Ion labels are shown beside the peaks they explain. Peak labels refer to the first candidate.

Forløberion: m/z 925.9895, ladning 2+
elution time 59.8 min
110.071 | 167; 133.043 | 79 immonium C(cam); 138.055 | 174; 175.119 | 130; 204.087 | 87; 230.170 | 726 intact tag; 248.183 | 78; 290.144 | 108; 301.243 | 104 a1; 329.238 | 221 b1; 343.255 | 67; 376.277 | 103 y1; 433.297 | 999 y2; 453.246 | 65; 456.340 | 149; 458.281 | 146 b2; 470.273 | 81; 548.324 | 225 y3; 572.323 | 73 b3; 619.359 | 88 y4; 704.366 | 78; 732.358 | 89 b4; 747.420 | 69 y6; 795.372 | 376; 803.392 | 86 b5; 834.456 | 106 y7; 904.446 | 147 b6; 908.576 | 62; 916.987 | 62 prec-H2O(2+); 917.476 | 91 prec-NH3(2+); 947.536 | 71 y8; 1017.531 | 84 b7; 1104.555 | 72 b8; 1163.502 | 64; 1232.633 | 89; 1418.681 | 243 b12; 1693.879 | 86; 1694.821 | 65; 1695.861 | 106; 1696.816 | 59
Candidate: [TMT6plex]-VENC[Carbamidomethyl]ATLSGAAN[Deamidated]GK[TMT6plex], probability 99%
Calculated mass: 1849.9610 Da
Precursor mass error: +1.9 ppm
Backbone bonds with an ion: 12 of 13
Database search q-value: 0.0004
Source protein: Tetranectin (CLEC3B, Q2KIS7)
Protein's organism: Bos taurus
Precursor neutral mass: 1849.964 Da
Order taken from the database: G9-A10

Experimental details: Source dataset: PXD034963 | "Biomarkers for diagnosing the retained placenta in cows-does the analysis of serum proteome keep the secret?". The sample under study is from Bos taurus. Conditions of this sample: material: serum; time: 12-24 h after calving; mixed groups: retained placenta and physiologic puerperium samples plus pooled internal standard. Proteins were subjected to digestion with trypsin. MS used: Q Exactive.